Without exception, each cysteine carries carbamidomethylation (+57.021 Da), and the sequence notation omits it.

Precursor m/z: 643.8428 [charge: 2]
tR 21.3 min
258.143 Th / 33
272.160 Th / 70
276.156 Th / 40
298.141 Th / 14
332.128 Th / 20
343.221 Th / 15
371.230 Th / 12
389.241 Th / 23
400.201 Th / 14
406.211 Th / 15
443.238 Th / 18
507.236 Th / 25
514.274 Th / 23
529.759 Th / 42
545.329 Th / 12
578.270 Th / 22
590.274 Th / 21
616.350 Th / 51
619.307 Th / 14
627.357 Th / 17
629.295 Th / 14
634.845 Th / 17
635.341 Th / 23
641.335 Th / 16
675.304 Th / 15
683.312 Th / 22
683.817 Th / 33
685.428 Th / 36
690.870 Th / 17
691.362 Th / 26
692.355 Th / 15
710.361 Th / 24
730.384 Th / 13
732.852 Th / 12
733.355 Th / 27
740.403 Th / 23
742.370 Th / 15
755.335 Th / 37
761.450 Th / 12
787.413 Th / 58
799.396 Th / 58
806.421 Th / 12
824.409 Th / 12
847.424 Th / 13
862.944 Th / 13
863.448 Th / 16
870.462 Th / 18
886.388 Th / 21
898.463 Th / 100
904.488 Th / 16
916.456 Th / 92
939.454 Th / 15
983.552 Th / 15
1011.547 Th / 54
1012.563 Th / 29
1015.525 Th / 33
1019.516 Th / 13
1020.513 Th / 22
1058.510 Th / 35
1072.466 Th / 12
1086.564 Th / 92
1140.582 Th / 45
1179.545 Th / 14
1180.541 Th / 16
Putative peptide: TVAVEGNPLCVK
Match probability: 99%
Elemental formula: C55H95N15O18S; Matched intensity: 30%; Bonds covered: 8 of 11; Protein: Uncharacterized protein (MXAN_1303, Q1DCR3); Observed mass: 1285.671 Da; Order not shown by the fragments: T1-V2, P8-L9, C10-V11
Interpreted peaks:
- b3, 272.160
- b4, 371.230
- y3, 406.211
- y5, 616.350
- precursor-H2O++, 634.845
- precursor-H2O++ M+1, 635.341
- y6, 730.384
- y7, 787.413
- y8, 916.456
- y9, 1015.525
- y10, 1086.564
- b11, 1140.582
Probable co-eluting peptide: MAEMTQPDSIVWCDGSEAEKKR (4+), giving b3 332.128, y8 904.488, y9 1019.516, y10 1179.545

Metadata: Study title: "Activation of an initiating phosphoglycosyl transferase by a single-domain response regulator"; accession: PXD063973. Sample species: Myxococcus xanthus DK 1622. Experimental condition: strain: DK1622 background; material: cells. Protease used: trypsin. Instrument = Orbitrap Exploris 480; fragmentation = HCD.